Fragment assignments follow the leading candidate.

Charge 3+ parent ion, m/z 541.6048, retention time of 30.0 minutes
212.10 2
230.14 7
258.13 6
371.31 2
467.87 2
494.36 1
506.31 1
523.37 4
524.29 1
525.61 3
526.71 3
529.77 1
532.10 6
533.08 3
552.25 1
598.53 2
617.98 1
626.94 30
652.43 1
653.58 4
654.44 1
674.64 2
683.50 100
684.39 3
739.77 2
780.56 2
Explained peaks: 598.53 -> y9(2+) | 626.94 -> y10(2+) +G | 683.50 -> y11(2+) +I | 739.77 -> y12(2+) +L | 371.31 -> b3 +(cam)-SLI | 230.14 -> a2
Interpretation: (cam)-SLIGERFTEEEQK
Posterior probability: 80%
Alternatives: something else (20%)
Precursor neutral mass: 1621.793 Da

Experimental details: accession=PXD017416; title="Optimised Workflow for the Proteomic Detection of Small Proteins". Material from Bacillus subtilis subsp. subtilis str. 168 was analysed. The sample: strain: 168 trp+; material: cells (intracellular proteins); extract: Lys-C digest; method: LTQ Orbitrap Elite, CID. For these spectra the fragmentation method was CID. Fragments were measured at unit resolution, so match them within 0.5 m/z.